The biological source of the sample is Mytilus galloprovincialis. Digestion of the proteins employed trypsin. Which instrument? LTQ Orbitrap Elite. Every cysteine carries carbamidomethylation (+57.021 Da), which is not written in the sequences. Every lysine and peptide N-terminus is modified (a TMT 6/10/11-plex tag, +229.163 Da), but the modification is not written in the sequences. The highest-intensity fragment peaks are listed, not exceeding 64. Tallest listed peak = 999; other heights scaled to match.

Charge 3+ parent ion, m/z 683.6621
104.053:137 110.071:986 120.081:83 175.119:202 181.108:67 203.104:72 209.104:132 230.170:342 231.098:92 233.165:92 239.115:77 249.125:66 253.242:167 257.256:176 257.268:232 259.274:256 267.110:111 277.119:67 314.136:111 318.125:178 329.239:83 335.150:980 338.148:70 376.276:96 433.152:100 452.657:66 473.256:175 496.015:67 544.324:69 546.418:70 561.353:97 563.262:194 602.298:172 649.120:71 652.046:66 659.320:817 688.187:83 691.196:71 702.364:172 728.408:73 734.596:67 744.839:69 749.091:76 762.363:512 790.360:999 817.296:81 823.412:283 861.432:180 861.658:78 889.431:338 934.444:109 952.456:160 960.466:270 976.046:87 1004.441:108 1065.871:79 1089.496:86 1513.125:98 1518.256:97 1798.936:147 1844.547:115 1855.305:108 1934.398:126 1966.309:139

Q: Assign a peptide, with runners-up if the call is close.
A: {"NEEGMVAHEFILDCR": 0.99}

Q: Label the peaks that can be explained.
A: [(175.119, "y1"), (335.150, "y2"), (563.262, "y4"), (823.412, "y6"), (952.456, "y7"), (473.256, "b2"), (602.298, "b3"), (659.320, "b4"), (790.360, "b5"), (889.431, "b6"), (960.466, "b7"), (318.125, "y2-NH3"), (433.152, "y3-NH3"), (934.444, "y7-H2O"), (762.363, "a5"), (861.432, "a6"), (181.108, "int(AH-CO)"), (209.104, "int(AH)"), (239.115, "int(HE-CO)"), (249.125, "int(EF-CO)"), (267.110, "int(HE)"), (277.119, "int(EF)"), (338.148, "int(AHE)"), (104.053, "immonium M"), (110.071, "immonium H"), (120.081, "immonium F"), (230.170, "whole tag")]

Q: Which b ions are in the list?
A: b2, b3, b4, b5, b6 and b7.

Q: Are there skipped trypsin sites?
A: Zero.

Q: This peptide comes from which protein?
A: Glycine cleavage system P protein (MGAL_10B068987, A0A8B6EPE6), residues 467 to 481.

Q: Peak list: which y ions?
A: y1, y2, y4, y6 and y7.